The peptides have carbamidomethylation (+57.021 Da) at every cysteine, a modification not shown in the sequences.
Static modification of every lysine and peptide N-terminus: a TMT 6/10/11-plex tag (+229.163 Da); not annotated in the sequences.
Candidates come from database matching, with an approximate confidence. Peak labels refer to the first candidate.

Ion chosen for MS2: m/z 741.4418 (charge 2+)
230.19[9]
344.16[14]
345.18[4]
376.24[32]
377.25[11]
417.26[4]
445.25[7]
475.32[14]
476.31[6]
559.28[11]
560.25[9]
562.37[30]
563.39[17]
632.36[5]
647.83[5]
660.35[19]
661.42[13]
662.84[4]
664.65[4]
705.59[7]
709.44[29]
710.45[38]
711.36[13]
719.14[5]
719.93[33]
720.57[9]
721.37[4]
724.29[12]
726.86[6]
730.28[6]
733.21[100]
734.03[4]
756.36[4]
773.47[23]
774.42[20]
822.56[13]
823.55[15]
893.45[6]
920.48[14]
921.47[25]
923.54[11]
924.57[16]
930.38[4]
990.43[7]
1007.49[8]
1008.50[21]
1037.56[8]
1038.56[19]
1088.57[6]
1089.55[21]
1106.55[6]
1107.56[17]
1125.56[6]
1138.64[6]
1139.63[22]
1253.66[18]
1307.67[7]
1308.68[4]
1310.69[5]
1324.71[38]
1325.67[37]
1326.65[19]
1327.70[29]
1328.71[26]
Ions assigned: 376.24 [y1]; 475.32 [y2]; 562.37 [y3]; 709.44 [y4]; 822.56 [y5]; 923.54 [y6]; 1037.56 [y7]; 1138.64 [y8]; 344.16 [b1]; 445.25 [b2]; 559.28 [b3]; 660.35 [b4]; 773.47 [b5]; 920.48 [b6]; 1007.49 [b7]; 1106.55 [b8]; 756.36 [b5-NH3]; 990.43 [b7-NH3]; 1088.57 [b8-H2O]; 1089.55 [b8-NH3]; 417.26 [a2]; 632.36 [a4]; 377.25 [y1 iso1]; 476.31 [y2 iso1]
Candidate sequences:
- NTNTLFSVK | almost certain, 99%
Mods: only the fixed ones; Backbone bonds with an ion: 8 of 8; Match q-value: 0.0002; Protein: DNA-binding protein SATB1 (SATB1, Q01826); Organism: Homo sapiens; Order not shown by the fragments: none

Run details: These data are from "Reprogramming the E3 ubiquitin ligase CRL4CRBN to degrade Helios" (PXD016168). The material is from Homo sapiens. Sample details: run type: fraction series; strain: Jurkat; material: cells; health: T-cell acute lymphoblastic leukemia cell line; time: 4 hours; tmt channels: vehicle (DMSO) x3, ALV1 1 µM, ALV2 1 µM; fraction: 1. Protease: trypsin. Instrument: Orbitrap Fusion Lumos (fragmentation by CID). MS2 resolution: low (0.5 m/z tolerance).